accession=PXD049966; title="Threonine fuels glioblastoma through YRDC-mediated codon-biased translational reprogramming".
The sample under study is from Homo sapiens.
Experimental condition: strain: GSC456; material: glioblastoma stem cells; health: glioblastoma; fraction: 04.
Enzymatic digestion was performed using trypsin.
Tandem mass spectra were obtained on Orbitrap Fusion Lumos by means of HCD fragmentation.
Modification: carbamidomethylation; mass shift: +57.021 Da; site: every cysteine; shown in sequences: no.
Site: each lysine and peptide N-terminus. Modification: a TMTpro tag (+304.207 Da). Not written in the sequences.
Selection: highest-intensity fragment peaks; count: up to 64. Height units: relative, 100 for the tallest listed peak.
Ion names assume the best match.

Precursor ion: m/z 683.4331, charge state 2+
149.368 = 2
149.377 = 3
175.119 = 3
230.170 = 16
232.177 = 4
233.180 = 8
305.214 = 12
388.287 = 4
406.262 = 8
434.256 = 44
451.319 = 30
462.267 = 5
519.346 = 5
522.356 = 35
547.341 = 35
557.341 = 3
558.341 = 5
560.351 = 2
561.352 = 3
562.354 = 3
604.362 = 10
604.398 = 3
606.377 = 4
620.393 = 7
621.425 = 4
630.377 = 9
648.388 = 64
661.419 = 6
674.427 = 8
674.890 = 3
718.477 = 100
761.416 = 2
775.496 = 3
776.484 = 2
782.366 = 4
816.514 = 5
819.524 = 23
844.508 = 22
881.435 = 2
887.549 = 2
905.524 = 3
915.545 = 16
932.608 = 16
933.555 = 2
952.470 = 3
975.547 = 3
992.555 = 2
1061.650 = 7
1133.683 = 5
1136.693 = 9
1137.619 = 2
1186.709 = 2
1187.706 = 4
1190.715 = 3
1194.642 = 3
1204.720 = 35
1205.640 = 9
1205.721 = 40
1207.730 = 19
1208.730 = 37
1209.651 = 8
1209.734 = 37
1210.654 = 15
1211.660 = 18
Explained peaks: y1 +K (451.319), y2 +A (522.356), y3 +V (621.425), y4 +P (718.477), y5 +T (819.524), y6 +L (932.608), b1 +E (434.256), b2 +L (547.341), b3 +T (648.388), b5 +PV (844.508), b6 +A (915.545), y3-NH3 (604.398), b3-H2O (630.377), a1 (406.262), a2 (519.346), a3 (620.393), a5 (816.514), a6 (887.549), precursor-H2O(2+) (674.427), cleaved tag (305.214)
ID: ELTPVAK, secure
Modified residues: only the fixed ones | Molecular formula: C50[13C]14H110N10[15N]4O17 | Calculated monoisotopic mass: 1364.8524 Da | Bond coverage: 6 of 6 | Species: Homo sapiens | Neutral mass: 1364.852 Da | Residues the ladder does not order: none
Probable co-eluting peptide: STIIGESISR (2+, m/z 683.90): y1 (175.119), y4 (462.267), b3 (606.377), y7 (761.416), b5 (776.484), b6 (905.524), y9 (975.547), b7 (992.555)